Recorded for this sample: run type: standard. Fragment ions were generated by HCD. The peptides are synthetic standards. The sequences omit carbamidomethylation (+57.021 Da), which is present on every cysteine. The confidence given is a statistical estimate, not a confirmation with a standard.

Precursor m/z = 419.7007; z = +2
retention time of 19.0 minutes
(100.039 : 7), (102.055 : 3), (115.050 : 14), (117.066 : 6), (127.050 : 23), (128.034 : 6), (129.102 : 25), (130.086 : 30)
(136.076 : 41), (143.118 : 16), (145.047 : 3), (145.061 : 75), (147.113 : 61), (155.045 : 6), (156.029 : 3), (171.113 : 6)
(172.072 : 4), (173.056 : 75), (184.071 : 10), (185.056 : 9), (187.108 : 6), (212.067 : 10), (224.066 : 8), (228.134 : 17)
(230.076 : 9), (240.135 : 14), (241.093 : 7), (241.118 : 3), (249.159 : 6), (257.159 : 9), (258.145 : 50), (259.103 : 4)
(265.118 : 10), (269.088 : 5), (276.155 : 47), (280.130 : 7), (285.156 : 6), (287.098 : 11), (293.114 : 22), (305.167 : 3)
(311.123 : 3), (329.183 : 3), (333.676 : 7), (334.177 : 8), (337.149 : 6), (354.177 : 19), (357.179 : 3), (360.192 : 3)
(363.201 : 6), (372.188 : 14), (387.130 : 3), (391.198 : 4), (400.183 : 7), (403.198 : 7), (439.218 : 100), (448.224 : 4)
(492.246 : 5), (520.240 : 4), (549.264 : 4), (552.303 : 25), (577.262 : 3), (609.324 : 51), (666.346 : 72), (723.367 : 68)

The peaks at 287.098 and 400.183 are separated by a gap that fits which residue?
Difference 113.085, in line with leucine or isoleucine (L/I) (residue mass 113.084).

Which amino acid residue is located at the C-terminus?
Lysine, symbol K.

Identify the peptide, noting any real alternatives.
DGGGLYEK [confident]

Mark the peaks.
147.113 [y1] | 276.155 [y2] | 439.218 [y3] | 552.303 [y4] | 609.324 [y5] | 305.167 [y5++] | 666.346 [y6] | 333.676 [y6++] | 723.367 [y7] | 173.056 [b2] | 230.076 [b3] | 287.098 [b4] | 400.183 [b5] | 129.102 [y1-H2O] | 130.086 [y1-NH3] | 258.145 [y2-H2O] | 155.045 [b2-H2O] | 212.067 [b3-H2O] | 269.088 [b4-H2O] | 145.061 [a2] | 259.103 [a4] | 372.188 [a5] | 115.050 [internal-GG] | 143.118 [internal-GL-CO] | 171.113 [internal-GL] | 172.072 [internal-GGG] | 228.134 [internal-GGL] | 265.118 [internal-YE-CO] | 285.156 [internal-GGGL] | 293.114 [internal-YE] | 334.177 [internal-GLY] | 391.198 [internal-GGLY] | 102.055 [immonium E] | 136.076 [immonium Y]